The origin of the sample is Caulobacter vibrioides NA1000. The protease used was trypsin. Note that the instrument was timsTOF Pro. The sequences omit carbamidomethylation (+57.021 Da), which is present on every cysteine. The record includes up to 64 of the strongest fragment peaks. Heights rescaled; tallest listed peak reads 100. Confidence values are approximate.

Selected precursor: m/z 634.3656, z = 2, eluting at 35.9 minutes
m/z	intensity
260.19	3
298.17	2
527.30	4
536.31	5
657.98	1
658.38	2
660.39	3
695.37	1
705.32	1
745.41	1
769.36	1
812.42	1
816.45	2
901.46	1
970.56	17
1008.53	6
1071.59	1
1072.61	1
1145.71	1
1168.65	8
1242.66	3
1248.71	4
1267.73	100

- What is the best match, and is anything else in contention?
  VPTPNVSVVDLK, probability 0.99

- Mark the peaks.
  1267.73 [precursor] | 970.56 [y9] | 1168.65 [y11] | 1008.53 [b10] | 536.31 [y10^2] | 527.30 [y10-H2O^2] | 660.39 [y6] | 260.19 [y2] | 298.17 [b3] | 695.37 [b7] | 1071.59 [y10]

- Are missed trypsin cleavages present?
  Missed cleavages: none.